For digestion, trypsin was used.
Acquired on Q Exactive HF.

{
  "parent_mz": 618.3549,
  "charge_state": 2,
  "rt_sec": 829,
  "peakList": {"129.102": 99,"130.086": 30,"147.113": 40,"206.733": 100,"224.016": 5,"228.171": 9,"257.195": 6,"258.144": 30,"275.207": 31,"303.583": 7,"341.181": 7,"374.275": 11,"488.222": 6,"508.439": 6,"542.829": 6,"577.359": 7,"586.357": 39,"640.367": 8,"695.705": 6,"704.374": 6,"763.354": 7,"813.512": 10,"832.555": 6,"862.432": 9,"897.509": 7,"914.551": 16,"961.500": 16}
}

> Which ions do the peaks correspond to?
147.113 -> y1+ +K, 275.207 -> y2+ +K, 374.275 -> y3+ +V, 258.144 -> b3+ +SGL, 862.432 -> b8+, 961.500 -> b9+ +V, 129.102 -> y1-H2O+, 130.086 -> y1-NH3+, 257.195 -> y2-H2O+, 813.512 -> y7-CH4SO+, 341.181 -> b4-H2O+, 586.357 -> precursor-CH4SO++

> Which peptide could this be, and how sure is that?
SGLTM(ox)EKVVKK, confident

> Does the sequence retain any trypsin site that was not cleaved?
After K7 and K10; 2 in total.